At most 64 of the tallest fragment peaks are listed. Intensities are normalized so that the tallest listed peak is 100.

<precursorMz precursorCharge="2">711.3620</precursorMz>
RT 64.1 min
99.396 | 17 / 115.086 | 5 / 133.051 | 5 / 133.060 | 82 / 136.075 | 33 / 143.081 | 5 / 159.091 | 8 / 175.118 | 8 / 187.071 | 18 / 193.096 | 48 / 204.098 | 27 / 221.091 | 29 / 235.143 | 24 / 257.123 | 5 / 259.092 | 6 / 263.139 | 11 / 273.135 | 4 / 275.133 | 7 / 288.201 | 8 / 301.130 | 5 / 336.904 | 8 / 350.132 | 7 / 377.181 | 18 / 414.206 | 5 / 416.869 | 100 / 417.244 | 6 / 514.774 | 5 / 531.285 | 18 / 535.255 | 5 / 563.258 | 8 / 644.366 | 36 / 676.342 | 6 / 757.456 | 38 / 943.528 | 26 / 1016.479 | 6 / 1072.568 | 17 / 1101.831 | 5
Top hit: GYEEWLLNELR - 45%; GYEEWLLNEIR - 45%
The sequence fits with Ile and with Leu.
Neutral mass: 1420.709 Da
Peak identities (top candidate):
136.08	imm Y
159.09	imm W
175.12	y1
193.10	a2
221.09	b2
259.09	int EE
288.20	y2
350.13	b3
417.24	y3
531.29	y4
644.37	y5
757.46	y6
943.53	y7
1072.57	y8

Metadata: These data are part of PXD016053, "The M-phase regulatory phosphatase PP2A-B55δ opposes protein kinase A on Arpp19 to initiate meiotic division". The sample originates from Xenopus laevis. The digesting enzyme was trypsin. The instrument used was Q Exactive Plus.